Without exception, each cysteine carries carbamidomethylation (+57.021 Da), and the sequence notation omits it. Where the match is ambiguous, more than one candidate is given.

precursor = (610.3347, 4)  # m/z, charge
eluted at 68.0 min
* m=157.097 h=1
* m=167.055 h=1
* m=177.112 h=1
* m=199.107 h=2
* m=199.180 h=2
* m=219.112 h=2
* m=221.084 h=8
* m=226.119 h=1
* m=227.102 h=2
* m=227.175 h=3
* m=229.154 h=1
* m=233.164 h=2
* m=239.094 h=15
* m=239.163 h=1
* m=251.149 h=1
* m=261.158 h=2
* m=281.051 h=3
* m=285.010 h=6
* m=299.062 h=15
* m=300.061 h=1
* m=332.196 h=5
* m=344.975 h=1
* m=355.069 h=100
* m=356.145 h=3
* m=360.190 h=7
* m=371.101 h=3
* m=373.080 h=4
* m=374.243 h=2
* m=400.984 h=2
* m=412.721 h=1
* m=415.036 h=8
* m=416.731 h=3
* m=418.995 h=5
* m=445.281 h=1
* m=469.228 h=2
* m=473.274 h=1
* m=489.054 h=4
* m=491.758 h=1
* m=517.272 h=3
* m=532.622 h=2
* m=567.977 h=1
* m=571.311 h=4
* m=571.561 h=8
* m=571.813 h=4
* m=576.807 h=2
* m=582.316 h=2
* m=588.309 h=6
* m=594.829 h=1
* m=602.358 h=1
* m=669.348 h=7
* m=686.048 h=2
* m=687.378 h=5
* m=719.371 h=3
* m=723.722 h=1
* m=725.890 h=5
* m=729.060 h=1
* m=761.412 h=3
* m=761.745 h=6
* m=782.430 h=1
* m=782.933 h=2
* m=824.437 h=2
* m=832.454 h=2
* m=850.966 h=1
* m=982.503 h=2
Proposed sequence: GVPQ[Deamidated]EIIHLIGQGISAHVAGAAGNK - 90%
PTMs: deamidation on Q4
Precursor mass error: +0.8 ppm
Bonds covered: 14 of 24
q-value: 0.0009
Assignments: y2 at 261.158; y6 at 517.272; y7 at 588.309; y8 at 687.378; y9 at 824.437; y9^2 at 412.721; y11 at 982.503; y11^2 at 491.758; y13^2 at 576.807; y15^2 at 669.348; y16^2 at 725.890; y17^2 at 782.430; y18^2 at 850.966; y21^3 at 686.048; y22^3 at 729.060; y23^3 at 761.412; b2 at 157.097; b11-NH3^2 at 571.311; b11-NH3^2+i at 571.813; y23^3+i at 761.745; y17^2+i at 782.933

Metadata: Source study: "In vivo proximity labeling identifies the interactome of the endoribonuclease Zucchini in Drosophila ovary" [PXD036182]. This sample is of Drosophila melanogaster origin. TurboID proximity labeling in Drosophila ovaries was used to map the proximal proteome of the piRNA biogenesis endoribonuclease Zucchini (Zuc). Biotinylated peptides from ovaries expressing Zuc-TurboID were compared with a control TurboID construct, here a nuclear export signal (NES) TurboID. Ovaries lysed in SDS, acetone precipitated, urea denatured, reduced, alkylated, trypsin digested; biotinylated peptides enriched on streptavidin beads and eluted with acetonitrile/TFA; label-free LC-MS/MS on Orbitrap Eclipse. The sample: material: ovary; extract: streptavidin-enriched biotinylated peptides. The enzyme used for digestion was trypsin. Measured on Orbitrap Eclipse (HCD).